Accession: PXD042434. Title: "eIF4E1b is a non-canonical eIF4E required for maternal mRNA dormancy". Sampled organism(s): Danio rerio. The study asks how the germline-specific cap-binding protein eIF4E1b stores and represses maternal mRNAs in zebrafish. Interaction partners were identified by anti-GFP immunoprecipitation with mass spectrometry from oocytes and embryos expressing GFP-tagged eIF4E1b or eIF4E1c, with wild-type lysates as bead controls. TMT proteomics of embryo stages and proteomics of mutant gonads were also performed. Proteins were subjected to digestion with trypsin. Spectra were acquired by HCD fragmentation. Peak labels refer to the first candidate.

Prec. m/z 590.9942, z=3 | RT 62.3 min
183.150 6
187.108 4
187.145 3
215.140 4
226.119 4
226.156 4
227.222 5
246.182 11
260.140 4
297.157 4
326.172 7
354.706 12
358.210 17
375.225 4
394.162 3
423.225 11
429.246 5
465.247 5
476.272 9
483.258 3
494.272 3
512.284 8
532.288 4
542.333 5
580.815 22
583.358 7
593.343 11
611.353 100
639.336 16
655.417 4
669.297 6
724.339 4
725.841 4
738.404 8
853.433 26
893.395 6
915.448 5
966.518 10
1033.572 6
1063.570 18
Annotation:
246.182,y2 +VK
375.225,y3 +E
476.272,y4 +T
639.336,y5 +Y
738.404,y6 +V
853.433,y7 +D
966.518,y8 +L
1063.570,y9 +P
532.288,y9++
580.815,y10++ +P
226.156,b2 +KP
512.284,b5 +QAS
611.353,b6 +V
354.706,b7++ +P
1033.572,b10 +PLD
494.272,b5-H2O
593.343,b6-H2O
583.358,a6
187.108,internal SV
226.119,internal PQ
297.157,internal PQA
326.172,internal PLD
394.162,internal YTE
423.225,internal PPLD
483.258,internal PQASV
Putative IDs:
1) KPQASVPPLDVYTEVK (0.99)
Modified residues: none; Elemental formula: C81H131N19O25; Theoretical neutral mass: 1769.9564 Da; Precursor error: +2.5 ppm; Intensity explained: 79%; Cleavages seen: 11 of 15; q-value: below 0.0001; Protein: Sorting nexin-1 (snx1a, B3DKJ3); Species: Danio rerio; Observed mass: 1769.961 Da; Residues whose order the peaks leave open: K1-P2, Q3-S5, V15-K16